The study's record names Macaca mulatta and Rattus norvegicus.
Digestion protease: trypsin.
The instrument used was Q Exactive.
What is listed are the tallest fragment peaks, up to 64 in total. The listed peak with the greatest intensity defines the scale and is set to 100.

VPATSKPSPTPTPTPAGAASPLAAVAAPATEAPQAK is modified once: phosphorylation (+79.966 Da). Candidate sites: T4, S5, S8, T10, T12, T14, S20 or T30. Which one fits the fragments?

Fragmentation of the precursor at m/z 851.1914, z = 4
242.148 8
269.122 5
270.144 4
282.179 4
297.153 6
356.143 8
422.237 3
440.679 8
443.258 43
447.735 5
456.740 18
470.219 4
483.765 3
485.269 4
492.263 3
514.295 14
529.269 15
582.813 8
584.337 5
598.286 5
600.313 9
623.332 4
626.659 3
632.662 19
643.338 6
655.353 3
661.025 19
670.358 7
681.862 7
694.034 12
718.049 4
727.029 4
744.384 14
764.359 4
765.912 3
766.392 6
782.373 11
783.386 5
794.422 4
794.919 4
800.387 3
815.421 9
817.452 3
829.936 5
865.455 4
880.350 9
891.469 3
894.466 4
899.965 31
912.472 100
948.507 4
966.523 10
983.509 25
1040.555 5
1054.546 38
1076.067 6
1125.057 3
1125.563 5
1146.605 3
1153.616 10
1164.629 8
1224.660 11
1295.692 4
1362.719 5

A fit to b14^2 at 681.862, b18^2 at 829.936 and b14 at 1362.719 is obtained with S20 and not with T14. When tested against b12^2 at 582.813, b14^2 at 681.862 and b12 at 1164.629, the placement at S20 holds and the placement at T12 does not. The fragment evidence, b12^2 at 582.813, b10 at 966.523 and b12 at 1164.629, agrees with S20 but not with T10. So it is S20: VPATSKPSPTPTPTPAGAAS(ph)PLAAVAAPATEAPQAK.

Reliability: 0.99
What each peak is:
y4: 443.258
y5: 514.295
y6: 643.338
y7: 744.384
y8: 815.421
y9: 912.472
y9^2: 456.740
y10: 983.509
y10^2: 492.263
y11: 1054.546
y12: 1153.616
y13: 1224.660
y14: 1295.692
b6: 584.337
b10: 966.523
b10^2: 483.765
b12: 1164.629
b12^2: 582.813
b14: 1362.719
b14^2: 681.862
b16^2: 765.912
b17^2: 794.422
b18^2: 829.936
b19^2: 865.455
b24^2: 1125.057
y9-H2O: 894.466
y9-H2O^2: 447.735
b10-H2O: 948.507
b12-H2O: 1146.605
b20-H3PO4^2: 899.965
b23-H3PO4^2: 1040.555
b24-H3PO4^2: 1076.067
int. AAV: 242.148
int. PAT: 270.144
int. PLA: 282.179
int. APQ: 297.153
int. PATEA: 470.219
int. PATSK: 485.269
b17^2+i: 794.919
b24^2+i: 1125.563